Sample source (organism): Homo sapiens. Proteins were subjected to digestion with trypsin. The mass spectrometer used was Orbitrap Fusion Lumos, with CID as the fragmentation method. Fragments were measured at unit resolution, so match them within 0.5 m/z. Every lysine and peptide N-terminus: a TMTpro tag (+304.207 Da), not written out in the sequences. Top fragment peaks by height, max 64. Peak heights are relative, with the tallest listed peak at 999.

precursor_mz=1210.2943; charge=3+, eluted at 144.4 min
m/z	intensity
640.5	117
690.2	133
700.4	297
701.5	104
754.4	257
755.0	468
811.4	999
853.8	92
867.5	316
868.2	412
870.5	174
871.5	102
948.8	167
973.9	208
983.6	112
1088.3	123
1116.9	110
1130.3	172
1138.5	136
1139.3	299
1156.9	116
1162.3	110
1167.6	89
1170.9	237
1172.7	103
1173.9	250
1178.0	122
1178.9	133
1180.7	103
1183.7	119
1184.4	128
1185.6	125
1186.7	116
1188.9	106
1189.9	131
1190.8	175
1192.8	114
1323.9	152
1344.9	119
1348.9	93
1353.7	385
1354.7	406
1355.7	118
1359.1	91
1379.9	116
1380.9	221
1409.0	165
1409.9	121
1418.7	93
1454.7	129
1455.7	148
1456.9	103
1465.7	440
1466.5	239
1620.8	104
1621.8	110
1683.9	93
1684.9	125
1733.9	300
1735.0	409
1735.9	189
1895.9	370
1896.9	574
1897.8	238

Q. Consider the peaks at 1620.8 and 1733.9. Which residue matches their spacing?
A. The step is 113.1; leucine or isoleucine (L/I) has residue mass 113.1 and matches it.

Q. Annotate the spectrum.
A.
m/z 700.4: y(6)
m/z 870.5: y(8)
m/z 983.6: y(9)
m/z 1353.7: y(12)
m/z 1454.7: y(13)
m/z 1683.9: y(15)
m/z 1895.9: y(17)
m/z 948.8: y(17)^2
m/z 1455.7: y(25)^2
m/z 640.5: b(7)^2
m/z 754.4: b(9)^2
m/z 1620.8: b(10)
m/z 811.4: b(10)^2
m/z 1733.9: b(11)
m/z 867.5: b(11)^2
m/z 1088.3: b(15)^2
m/z 1138.5: b(16)^2
m/z 1409.0: b(21)^2
m/z 1465.7: b(22)^2
m/z 1323.9: b(19)^2 or y(23)-H2O^2
m/z 701.5: y(6) M+1
m/z 871.5: y(8) M+1
m/z 1354.7: y(12) M+1
m/z 1621.8: b(10) M+1

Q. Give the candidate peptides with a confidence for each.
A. REEFVQWVELLPDTQTPSWLGLPNNAER 0.99